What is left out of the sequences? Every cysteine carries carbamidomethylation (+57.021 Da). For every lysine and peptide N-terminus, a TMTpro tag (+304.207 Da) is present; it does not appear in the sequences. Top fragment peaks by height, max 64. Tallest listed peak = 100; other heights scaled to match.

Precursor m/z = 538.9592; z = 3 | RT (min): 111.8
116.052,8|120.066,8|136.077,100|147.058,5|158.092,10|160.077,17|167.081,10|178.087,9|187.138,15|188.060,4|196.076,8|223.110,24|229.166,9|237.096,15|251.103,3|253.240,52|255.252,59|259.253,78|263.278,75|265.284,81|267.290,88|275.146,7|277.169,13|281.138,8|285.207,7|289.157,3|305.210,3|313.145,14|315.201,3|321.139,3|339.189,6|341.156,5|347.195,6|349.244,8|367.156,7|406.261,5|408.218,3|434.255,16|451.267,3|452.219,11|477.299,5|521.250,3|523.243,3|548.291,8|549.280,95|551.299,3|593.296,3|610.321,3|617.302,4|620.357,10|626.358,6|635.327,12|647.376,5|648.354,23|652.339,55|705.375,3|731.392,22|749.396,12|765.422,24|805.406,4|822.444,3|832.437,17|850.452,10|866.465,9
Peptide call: EDVTTLLSYNR, 0.99
Formula: C64[13C]7H116N16[15N]2O24 | Precursor error: -1.7 ppm | Bonds covered: 8 of 10 | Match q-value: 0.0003 | Taxon: Cricetulus griseus | Neutral mass: 1613.856 Da | Order not shown by the fragments: L7-S8, N10-R11
Peaks accounted for:
ion	m/z
immonium Y	136.08
b2+	549.28
y5+	652.34
y6+	765.42
b3+	648.35
b4-H2O+	731.39
b5-H2O+	832.44
b1+	434.26
b4+	749.40
y3+	452.22
a3+	620.36
y1-NH3+	158.09
b5+	850.45
y7+	866.47
a1+	406.26
y2+	289.16
a5+	822.44
y4-H2O+	521.25

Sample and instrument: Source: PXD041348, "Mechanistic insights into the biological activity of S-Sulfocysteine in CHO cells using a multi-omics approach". In terms of species, the sample is from Cricetulus griseus. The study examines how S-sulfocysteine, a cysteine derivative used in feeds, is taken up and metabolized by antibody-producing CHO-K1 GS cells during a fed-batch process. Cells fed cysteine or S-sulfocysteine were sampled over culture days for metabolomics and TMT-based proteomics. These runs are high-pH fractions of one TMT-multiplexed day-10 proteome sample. Sample details: run type: fraction series; strain: CHO-K1 GS; material: cells; extract: tryptic peptides, high pH reversed-phase fraction; fraction: fraction 2. Protein cleavage by trypsin. The mass spectrometer was timsTOF Pro.